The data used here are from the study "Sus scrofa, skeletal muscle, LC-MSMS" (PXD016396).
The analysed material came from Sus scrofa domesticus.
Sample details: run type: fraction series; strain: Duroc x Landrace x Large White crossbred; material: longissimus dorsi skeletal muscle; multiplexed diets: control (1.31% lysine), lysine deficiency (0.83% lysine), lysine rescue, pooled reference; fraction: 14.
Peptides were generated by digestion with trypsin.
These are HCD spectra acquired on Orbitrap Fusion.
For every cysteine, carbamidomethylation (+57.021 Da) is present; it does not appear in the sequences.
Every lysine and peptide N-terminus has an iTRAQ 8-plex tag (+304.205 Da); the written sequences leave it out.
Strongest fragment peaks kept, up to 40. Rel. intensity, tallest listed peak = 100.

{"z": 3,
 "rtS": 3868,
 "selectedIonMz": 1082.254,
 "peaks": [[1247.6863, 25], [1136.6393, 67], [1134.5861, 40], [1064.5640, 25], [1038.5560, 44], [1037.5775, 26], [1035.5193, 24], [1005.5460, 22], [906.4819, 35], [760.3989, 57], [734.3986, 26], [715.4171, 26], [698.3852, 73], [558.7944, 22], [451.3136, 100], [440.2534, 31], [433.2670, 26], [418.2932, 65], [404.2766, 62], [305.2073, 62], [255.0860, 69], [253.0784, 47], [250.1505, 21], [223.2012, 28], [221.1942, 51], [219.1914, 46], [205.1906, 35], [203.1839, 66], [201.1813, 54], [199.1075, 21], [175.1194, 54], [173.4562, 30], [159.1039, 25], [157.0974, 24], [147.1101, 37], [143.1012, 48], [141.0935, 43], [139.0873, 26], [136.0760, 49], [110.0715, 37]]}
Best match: VQETGDTVISNAYVDLVPTSDTLAK (confidence 0.90)
Mods: only the fixed ones | Formula: C128[13C]14H234N34[15N]2O49 | Calculated monoisotopic mass: 3243.7336 Da | Share of listed intensity explained: 20% | Backbone bonds with an ion: 5 of 24 | Measured neutral mass: 3243.740 Da | Order not fixed by the main ion series: Q2-T7, I9-V17, P18-A24
Ions assigned:
* 451.31 = y1
* 1136.64 = y8
* 404.28 = b1
* 1035.52 = b7
* 1134.59 = b8
* 136.08 = imm Y